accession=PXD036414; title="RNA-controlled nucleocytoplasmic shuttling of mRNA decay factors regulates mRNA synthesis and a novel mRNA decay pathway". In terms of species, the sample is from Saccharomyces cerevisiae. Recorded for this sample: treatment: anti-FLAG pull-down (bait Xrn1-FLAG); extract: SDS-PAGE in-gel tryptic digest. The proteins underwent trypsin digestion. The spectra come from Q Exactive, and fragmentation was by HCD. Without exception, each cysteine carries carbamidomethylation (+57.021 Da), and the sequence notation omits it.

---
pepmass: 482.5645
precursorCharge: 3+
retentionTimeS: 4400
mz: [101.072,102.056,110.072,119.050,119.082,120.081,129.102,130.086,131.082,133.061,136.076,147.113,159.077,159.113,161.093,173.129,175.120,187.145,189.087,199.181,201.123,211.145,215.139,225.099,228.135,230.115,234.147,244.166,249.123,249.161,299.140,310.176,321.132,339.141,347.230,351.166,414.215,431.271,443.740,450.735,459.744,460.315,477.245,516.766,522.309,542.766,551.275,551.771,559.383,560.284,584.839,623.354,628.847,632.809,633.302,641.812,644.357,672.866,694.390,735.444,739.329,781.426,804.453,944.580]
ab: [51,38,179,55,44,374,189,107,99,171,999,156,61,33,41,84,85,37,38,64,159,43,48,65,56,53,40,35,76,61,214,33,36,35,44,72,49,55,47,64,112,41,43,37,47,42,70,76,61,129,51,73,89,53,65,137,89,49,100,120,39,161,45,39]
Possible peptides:
- YYSNHSATSIFR - 99%
PTMs: none; Formula: C65H92N18O20; Monoisotopic mass: 1444.6735 Da; Error: -1.3 ppm; Protein match: ATP-dependent rRNA helicase SPB4 (SPB4, P25808); Location: 435-446; Taxon: Saccharomyces cerevisiae; Neutral mass: 1444.672 Da; Order taken from the database: S9-F11
Ion assignments: 110.072 [imm. H], 120.081 [imm. F], 131.082 [int(SA-28)], 136.076 [imm. Y], 159.077 [int(SA)], 161.093 [int(TS-28)], 173.129 [int(SI-28)], 175.120 [y1], 189.087 [int(TS)], 201.123 [int(SI)], 225.099 [int(HS)], 299.140 [a2], 321.132 [int(SNH-18)], 339.141 [int(SNH)], 450.735 [y8-18^2], 459.744 [y8^2], 516.766 [y9^2], 522.309 [y4], 551.275 [y10-18^2], 551.771 [y10-17^2], 560.284 [y10^2], 623.354 [y5], 632.809 [y11-18^2], 633.302 [y11-17^2], 641.812 [y11^2], 694.390 [y6], 781.426 [y7]